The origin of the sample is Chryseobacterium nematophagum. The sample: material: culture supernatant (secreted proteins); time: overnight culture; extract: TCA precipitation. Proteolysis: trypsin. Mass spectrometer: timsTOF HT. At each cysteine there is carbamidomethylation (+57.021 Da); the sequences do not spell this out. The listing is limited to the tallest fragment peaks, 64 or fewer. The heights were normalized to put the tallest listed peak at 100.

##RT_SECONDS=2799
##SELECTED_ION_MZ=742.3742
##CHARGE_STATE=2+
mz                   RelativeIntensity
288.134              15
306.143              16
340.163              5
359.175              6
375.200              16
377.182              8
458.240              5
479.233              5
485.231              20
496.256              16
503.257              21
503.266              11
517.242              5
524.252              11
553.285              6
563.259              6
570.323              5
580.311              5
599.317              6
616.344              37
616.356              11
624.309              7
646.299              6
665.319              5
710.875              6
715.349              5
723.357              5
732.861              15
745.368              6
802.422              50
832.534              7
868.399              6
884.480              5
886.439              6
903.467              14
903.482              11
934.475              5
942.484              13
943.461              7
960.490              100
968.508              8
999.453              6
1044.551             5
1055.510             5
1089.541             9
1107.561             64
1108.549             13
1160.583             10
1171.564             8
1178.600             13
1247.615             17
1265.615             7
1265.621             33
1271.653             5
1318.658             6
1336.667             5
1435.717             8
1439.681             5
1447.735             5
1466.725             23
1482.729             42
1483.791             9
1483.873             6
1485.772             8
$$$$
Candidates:
1) FASAFGTWLQNNK (prob. 0.99)
Molecular formula: C69H98N18O19
Intensity explained: 62%
Bonds covered: 10 of 12
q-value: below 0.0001
From protein: Phosphoglucosamine mutase (glmM, A0A3M7TDI4)
Stretches of unproven order: N11-K13
Matched peaks: 288.134 = b3-18; 306.143 = b3; 359.175 = b4-18; 375.200 = y3; 377.182 = b4; 458.240 = internal GTWL; 496.256 = a5; 503.257 = y4; 524.252 = b5; 563.259 = b6-18; 599.317 = y5-17; 616.344 = y5; 624.309 = y11-18(2+); 802.422 = y6; 868.399 = b8; 886.439 = y7-17; 903.467 = y7; 942.484 = y8-18; 943.461 = y8-17; 960.490 = y8; 1089.541 = y9-18; 1107.561 = y9; 1160.583 = y10-18; 1178.600 = y10; 1247.615 = y11-18; 1265.621 = y11; 1318.658 = y12-18; 1336.667 = y12